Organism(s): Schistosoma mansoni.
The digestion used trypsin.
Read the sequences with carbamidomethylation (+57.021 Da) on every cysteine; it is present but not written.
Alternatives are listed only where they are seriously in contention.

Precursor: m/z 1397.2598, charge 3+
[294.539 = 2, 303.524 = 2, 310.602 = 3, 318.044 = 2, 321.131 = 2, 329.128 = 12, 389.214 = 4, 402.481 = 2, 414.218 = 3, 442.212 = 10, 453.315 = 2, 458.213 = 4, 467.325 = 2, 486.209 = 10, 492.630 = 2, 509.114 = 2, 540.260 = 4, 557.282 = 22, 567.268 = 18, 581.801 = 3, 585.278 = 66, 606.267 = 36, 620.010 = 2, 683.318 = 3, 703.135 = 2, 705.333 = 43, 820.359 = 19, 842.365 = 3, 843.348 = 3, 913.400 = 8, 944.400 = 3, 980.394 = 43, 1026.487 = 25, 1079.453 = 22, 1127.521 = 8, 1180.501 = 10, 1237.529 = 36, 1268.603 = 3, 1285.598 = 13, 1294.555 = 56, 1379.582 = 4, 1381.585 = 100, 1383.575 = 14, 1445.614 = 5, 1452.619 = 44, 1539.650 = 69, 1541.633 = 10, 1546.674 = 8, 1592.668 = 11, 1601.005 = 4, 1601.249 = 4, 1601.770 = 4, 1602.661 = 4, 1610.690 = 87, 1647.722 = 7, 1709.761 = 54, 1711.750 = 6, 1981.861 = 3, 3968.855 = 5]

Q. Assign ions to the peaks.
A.
389.214 → y3 +DVR
606.267 → y5 +GC
705.333 → y6 +V
820.359 → y7 +D
980.394 → y8 +C
1079.453 → y9 +V
1180.501 → y10 +T
1237.529 → y11 +G
1294.555 → y12 +G
1381.585 → y13 +S
1452.619 → y14 +A
1539.650 → y15 +S
1610.690 → y16 +A
1709.761 → y17 +V
486.209 → b5
585.278 → b6 +V
842.365 → b8 +PC
913.400 → b9 +A
1026.487 → b10 +L
1127.521 → b11 +T
1285.598 → b13 +SA
1445.614 → b14 +C
1546.674 → b15 +T
1647.722 → b16 +T
1592.668 → y16-H2O
321.131 → b4-H2O
567.268 → b6-H2O
458.213 → a5
557.282 → a6
329.128 → internal PCA
442.212 → internal PCAL

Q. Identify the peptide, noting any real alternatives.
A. GHSGFVPCALTSACTTNSDEDCIVASASGGTVCDVGCDVR
Probability correct: 0.99

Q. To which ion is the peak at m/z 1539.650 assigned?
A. The peak at m/z 1539.650 is y15: the last 15 residues (SASGGTVCDVGCDVR), charge 1+.

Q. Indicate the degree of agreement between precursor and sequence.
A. Theoretical m/z 1397.2590; mass error +0.6 ppm.

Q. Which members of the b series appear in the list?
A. b5, b6, b8, b9, b10, b11, b13, b14, b15 and b16.